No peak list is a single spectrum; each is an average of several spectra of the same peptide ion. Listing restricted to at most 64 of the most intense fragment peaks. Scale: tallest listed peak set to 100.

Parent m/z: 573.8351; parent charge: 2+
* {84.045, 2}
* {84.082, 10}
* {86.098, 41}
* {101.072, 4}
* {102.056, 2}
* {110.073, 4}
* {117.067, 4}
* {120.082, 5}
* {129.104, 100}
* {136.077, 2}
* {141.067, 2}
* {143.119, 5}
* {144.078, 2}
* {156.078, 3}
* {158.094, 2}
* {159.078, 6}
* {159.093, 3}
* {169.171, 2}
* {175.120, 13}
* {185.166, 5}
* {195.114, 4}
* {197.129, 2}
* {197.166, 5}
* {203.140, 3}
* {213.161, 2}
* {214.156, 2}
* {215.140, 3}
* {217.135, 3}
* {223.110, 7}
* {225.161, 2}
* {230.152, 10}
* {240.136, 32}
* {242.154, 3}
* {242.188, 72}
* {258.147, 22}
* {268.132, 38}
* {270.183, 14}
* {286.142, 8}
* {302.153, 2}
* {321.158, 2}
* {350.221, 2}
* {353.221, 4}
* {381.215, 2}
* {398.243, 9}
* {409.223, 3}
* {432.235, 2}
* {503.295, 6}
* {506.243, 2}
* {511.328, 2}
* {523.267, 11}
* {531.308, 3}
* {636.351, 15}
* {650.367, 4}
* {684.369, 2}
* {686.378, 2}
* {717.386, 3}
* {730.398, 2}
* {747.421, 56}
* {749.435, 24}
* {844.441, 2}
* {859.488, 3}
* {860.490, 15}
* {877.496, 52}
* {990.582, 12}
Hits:
- [Carbamidomethyl]-VLQLINAYR [99%]
Cleavages seen: 7 of 8
Protein match: 2-oxoglutarate dehydrogenase E1 component (sucA, P0AFG3)
Position in protein: 92-100
Peaks accounted for:
175.120,y1
409.223,y3
523.267,y4
636.351,y5
749.435,y6
877.496,y7
990.582,y8
270.183,b2
398.243,b3
511.328,b4
158.094,y1-NH3
321.158,y2-NH3
506.243,y4-NH3
381.215,b3-NH3
129.104,a1
242.188,a2
214.156,internal-LQ-CO
242.154,internal-LQ
84.045,immonium Q-NH3
86.098,immonium L/I
101.072,immonium Q
136.077,immonium Y

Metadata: The specimen is from Escherichia coli. Fragmentation mode: HCD.